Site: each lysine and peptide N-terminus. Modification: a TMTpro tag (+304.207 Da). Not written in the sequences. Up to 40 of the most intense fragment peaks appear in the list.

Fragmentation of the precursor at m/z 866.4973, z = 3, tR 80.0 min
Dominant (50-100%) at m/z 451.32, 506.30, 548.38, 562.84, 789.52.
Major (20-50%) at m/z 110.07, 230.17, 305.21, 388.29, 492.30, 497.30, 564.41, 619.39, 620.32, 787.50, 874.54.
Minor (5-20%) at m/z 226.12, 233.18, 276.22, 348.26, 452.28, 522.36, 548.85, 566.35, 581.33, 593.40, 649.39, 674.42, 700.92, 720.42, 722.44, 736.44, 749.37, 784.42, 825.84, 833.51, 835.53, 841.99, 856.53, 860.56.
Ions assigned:
451.32: y1 +K
566.35: y2 +D
784.42: y4 +AM[Oxidation]
674.42: b4
787.50: b5 +I
874.54: b6 +S
506.30: b7^2 +H
562.84: b8^2 +I
619.39: b9^2 +I
700.92: b10^2 +Y
736.44: b11^2 +A
649.39: y3-CH4SO
720.42: y4-CH4SO
833.51: y5-CH4SO
856.53: b6-H2O
497.30: b7-H2O^2
841.99: b13-H2O^2
348.26: a1
110.07: imm. H
305.21: whole tag
Candidate: AQGLISHIIYAQTLAM[Oxidation]DK 99%
PTMs: oxidation on M16
Molecular formula: C104[13C]14H195N25[15N]4O33S
Calculated monoisotopic mass: 2596.4544 Da
Bond coverage: 11 of 17
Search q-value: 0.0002
Measured neutral mass: 2596.470 Da
Order not fixed by the main ion series: A1-L4, Q12-L14, A15-M16

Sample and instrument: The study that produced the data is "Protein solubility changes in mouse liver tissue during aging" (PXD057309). In terms of species, the sample is from Mus musculus. Liver fractions run on short gels, in-gel trypsin digestion, TMT 18-plex labelling, pooled, basic pH reverse-phase offline fractionation, nano C18 acidic LC-MS/MS (90 min) in data-dependent HCD mode. Conditions of this sample: run type: fraction series; material: liver; fraction: 22. For digestion, trypsin was used. Which instrument and fragmentation? Orbitrap Exploris 480 and HCD.